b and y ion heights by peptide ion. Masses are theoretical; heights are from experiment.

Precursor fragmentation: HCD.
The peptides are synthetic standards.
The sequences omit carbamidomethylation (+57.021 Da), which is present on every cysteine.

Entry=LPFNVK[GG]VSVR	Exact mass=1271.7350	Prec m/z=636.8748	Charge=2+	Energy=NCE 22
Product m/z	RelativeIntensity	Ion
175.119	0.130	y1
211.144	0.100	b2
274.187	0.070	y2
358.213	0.100	b3
361.219	0.080	y3
472.255	0.050	b4
531.806	0.260	y8 2+
571.324	0.110	b5
580.333	1.000	y9 2+
702.426	0.250	y5
801.494	0.120	y6
813.462	0.050	b6
912.530	0.090	b7
915.537	0.160	y7
1062.605	0.230	y8
END

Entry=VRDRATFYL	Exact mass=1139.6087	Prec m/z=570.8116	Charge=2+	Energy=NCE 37
Product m/z	RelativeIntensity	Ion
132.102	0.556	y1
256.177	0.222	b2
264.156	0.556	b4 2+
295.165	1.000	y2
299.675	0.167	b5 2+
350.198	0.333	b6 2+
371.204	0.722	b3
423.733	0.444	b7 2+
505.264	0.444	b8 2+
521.277	0.167	y8 2+
770.420	0.556	y6
846.458	0.056	b7
885.446	0.667	y7
END

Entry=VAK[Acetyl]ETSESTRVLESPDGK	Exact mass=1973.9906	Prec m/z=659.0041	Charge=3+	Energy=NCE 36
Product m/z	RelativeIntensity	Ion
147.113	0.200	y1
171.113	0.280	b2
204.134	0.940	y2
319.161	0.100	y3
341.218	0.460	b3
416.214	0.570	y4
470.261	0.020	b4
503.246	0.470	y5
551.299	0.040	y10 2+
594.815	0.110	y11 2+
632.289	0.140	y6
659.336	0.240	y12 2+
702.852	0.320	y13 2+
745.373	0.130	y7
753.376	1.000	y14 2+
817.897	0.950	y15 2+
844.441	0.040	y8
902.950	0.430	y16 2+
938.468	0.170	y17 2+
1000.542	0.030	y9
1188.622	0.120	y11
1317.664	0.040	y12
1404.697	0.100	y13
1505.744	0.120	y14
1634.787	0.030	y15
END

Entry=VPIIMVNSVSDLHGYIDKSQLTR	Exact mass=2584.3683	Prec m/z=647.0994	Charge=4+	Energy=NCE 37
Product m/z	RelativeIntensity	Ion
175.119	0.494	y1
197.128	0.988	b2
276.167	0.184	y2
310.213	0.379	b3
389.251	0.230	y3
423.297	0.230	b4
439.902	0.161	y11 3+
517.309	0.333	y4
554.337	0.322	b5
590.820	0.368	y10 2+
604.341	0.667	y5
653.405	0.149	b6
659.349	0.724	y11 2+
690.363	0.115	b19 3+
715.891	0.483	y12 2+
732.436	0.655	y6
773.405	0.218	y13 2+
816.921	1.000	y14 2+
829.441	0.115	y22 3+
847.463	0.414	y7
866.455	0.264	y15 2+
909.971	0.379	y16 2+
960.547	0.299	y8
966.992	0.667	y17 2+
1016.527	0.471	y18 2+
1082.047	0.230	y19 2+
1123.611	0.241	y9
1180.632	0.965	y10
1317.691	0.287	y11
1430.775	0.092	y12
END

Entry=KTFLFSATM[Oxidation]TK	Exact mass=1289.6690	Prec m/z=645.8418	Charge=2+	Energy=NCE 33
Product m/z	RelativeIntensity	Ion
147.113	0.290	y1
230.150	0.581	b2
248.160	0.452	y2
377.218	0.161	b3
395.196	0.387	y3
490.302	0.226	b4
496.244	0.452	y4
567.281	0.322	y5
654.313	0.871	y6
724.403	0.065	b6
795.440	0.065	b7
801.381	1.000	y7
914.465	0.419	y8
1043.523	0.097	b9
1061.534	0.516	y9
1144.571	0.129	b10
1162.581	0.355	y10
END

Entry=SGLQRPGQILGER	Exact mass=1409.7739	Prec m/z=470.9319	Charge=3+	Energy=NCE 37
Product m/z	RelativeIntensity	Ion
145.061	0.190	b2
175.119	0.570	y1
237.637	0.020	y4 2+
258.145	0.160	b3
271.656	0.010	b5 2+
304.162	0.030	y2
361.183	0.570	y3
386.203	0.020	b4
412.722	0.050	b8 2+
435.246	0.070	y8 2+
474.267	0.730	y4
513.296	0.320	y9 2+
542.305	0.100	b5
577.325	1.000	y10 2+
587.351	0.290	y5
633.867	0.420	y11 2+
639.357	0.010	b6
662.378	0.520	y12 2+
696.379	0.070	b7
715.410	0.050	y6
772.431	0.090	y7
824.437	0.240	b8
869.484	0.590	y8
937.521	0.030	b9
END

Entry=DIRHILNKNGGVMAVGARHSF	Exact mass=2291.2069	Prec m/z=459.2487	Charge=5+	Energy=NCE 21
Product m/z	RelativeIntensity	Ion
166.086	1.000	y1
488.245	1.000	y9 2+
522.278	1.000	b4
553.291	1.000	y16 3+
END

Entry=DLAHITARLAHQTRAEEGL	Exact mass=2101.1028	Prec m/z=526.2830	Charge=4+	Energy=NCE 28
Product m/z	RelativeIntensity	Ion
132.102	0.192	y1
189.123	0.141	y2
229.118	0.090	b2
300.155	0.026	b3
400.560	0.026	b11 3+
437.214	0.038	b4
443.246	0.026	b12 3+
452.230	0.013	y8 2+
476.928	0.013	b13 3+
518.278	0.013	y14 3+
531.806	0.026	b10 2+
550.298	0.026	b5
555.973	0.038	y15 3+
595.655	0.128	b16 3+
600.336	0.077	b11 2+
601.659	0.192	y16 3+
625.338	0.372	y17 3+
638.670	0.359	b17 3+
657.677	1.000	b18 3+
664.365	0.013	b12 2+
674.347	0.013	y6
775.394	0.026	y7
776.913	0.038	y14 2+
833.455	0.038	y15 2+
END

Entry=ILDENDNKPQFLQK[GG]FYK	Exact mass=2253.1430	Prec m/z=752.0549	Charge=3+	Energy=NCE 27
Product m/z	RelativeIntensity	Ion
147.113	0.030	y1
227.175	0.170	b2
310.176	0.050	y2
342.202	0.060	b3
457.245	0.040	y3
471.245	0.010	b4
656.856	0.030	y9 2+
699.382	0.050	y4
714.362	0.060	b12 2+
720.904	0.040	y10 2+
777.925	0.090	y11 2+
827.441	0.060	y5
835.438	0.080	y12 2+
892.460	0.180	y13 2+
940.525	0.050	y6
942.453	0.010	b8
956.981	0.180	y14 2+
1014.495	1.000	y15 2+
1071.037	0.280	y16 2+
1087.594	0.040	y7
1215.652	0.010	y8
1312.705	0.200	y9
END

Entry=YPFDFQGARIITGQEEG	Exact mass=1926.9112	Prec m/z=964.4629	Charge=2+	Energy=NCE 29
Product m/z	RelativeIntensity	Ion
205.082	0.090	y2
261.123	0.690	b2
334.124	0.300	y3
408.192	0.260	b3
462.183	0.090	y4
519.205	0.190	y5
523.219	0.680	b4
598.298	0.100	b10 2+
620.252	0.480	y6
654.840	0.140	b11 2+
670.287	0.170	b5
705.364	0.160	b12 2+
733.336	0.140	y7
733.875	0.080	b13 2+
797.904	0.580	b14 2+
862.426	0.860	b15 2+
882.931	0.620	y16 2+
926.947	0.730	b16 2+
1002.521	0.270	y9
1073.559	0.170	y10
1082.505	0.250	b9
1130.580	1.000	y11
1195.589	0.280	b10
1258.639	0.660	y12
1308.674	0.940	b11
1405.707	0.680	y13
1409.721	0.490	b12
1466.743	0.210	b13
1520.734	0.620	y14
1594.801	0.200	b14
1667.802	0.480	y15
1723.844	0.080	b15
1764.855	0.060	y16
END

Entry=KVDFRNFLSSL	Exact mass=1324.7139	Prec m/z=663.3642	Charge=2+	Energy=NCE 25
Product m/z	RelativeIntensity	Ion
132.102	0.090	y1
219.134	0.380	y2
228.171	0.160	b2
306.166	0.190	y3
343.198	0.390	b3
419.250	0.060	y4
454.243	0.070	b7 2+
510.785	0.880	b8 2+
554.301	0.800	b9 2+
566.318	0.020	y5
597.817	1.000	b10 2+
599.317	0.030	y10 2+
646.367	0.090	b5
760.410	0.050	b6
836.462	0.060	y7
907.478	0.090	b7
983.531	0.470	y8
1020.562	0.320	b8
1098.558	0.700	y9
1107.595	0.130	b9
1194.627	0.040	b10
1197.626	0.360	y10
END

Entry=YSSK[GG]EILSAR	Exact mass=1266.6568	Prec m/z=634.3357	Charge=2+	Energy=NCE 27
Product m/z	RelativeIntensity	Ion
175.119	0.110	y1
246.156	0.120	y2
251.103	0.190	b2
333.188	0.600	y3
446.272	0.510	y4
465.772	0.160	y7 2+
509.288	1.000	y8 2+
552.804	0.490	y9 2+
559.356	0.470	y5
580.273	0.090	b4
688.399	0.900	y6
709.315	0.110	b5
822.399	0.190	b6
930.537	0.270	y7
935.483	0.200	b7
1017.569	0.540	y8
1022.515	0.040	b8
1104.601	0.210	y9
END

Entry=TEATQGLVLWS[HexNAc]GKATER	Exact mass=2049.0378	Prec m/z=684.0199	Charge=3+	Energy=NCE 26
Product m/z	RelativeIntensity	Ion
175.119	0.020	y1
231.098	1.000	b2
302.135	0.330	b3
403.182	0.110	b4
405.209	0.020	y3
476.246	0.090	y4
531.241	0.070	b5
625.822	0.070	y9 2+
661.363	0.100	y6
675.357	0.110	y10 2+
701.346	0.030	b7
731.899	0.050	y11 2+
760.409	0.280	y12 2+
824.439	0.230	y13 2+
873.949	0.100	b15 2+
874.963	0.280	y14 2+
910.481	0.830	y15 2+
913.499	0.030	b9
975.002	0.030	y16 2+
1137.553	0.050	y8
END

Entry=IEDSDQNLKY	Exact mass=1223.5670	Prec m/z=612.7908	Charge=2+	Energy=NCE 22
Product m/z	RelativeIntensity	Ion
182.081	0.260	y1
243.134	0.420	b2
310.176	0.200	y2
358.161	0.090	b3
423.260	0.040	y3
537.303	0.060	y4
665.362	0.080	y5
780.389	0.090	y6
867.421	0.210	y7
915.405	0.180	b8
982.448	1.000	y8
1043.500	0.130	b9
1111.490	0.230	y9
END